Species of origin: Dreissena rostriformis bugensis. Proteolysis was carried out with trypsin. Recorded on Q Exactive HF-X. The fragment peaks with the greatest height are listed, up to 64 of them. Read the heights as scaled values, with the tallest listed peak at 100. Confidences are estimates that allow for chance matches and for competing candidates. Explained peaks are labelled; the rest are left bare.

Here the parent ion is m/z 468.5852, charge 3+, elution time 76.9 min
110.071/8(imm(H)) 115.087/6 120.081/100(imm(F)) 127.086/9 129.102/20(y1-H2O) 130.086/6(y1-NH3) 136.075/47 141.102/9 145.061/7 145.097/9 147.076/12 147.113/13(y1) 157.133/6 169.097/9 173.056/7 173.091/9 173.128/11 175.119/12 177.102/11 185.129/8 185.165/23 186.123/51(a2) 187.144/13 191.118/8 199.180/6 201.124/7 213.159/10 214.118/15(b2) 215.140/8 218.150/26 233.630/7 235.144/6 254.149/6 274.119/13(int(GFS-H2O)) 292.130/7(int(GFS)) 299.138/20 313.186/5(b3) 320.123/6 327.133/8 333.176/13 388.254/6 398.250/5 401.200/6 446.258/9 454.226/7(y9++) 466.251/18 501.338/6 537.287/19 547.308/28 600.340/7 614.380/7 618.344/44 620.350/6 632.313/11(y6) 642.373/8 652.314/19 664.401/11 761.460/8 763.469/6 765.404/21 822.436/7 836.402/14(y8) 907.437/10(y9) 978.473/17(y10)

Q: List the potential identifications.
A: NVVIAAGFSGHGFK
Confidence in the match: 0.99

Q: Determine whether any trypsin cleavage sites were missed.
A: There are none.

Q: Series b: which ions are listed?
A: b2 and b3.

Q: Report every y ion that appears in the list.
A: y1, y6, y8, y9 and y10.

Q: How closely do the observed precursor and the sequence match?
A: Referenced to the computed m/z of 468.5859, the error is -1.4 ppm.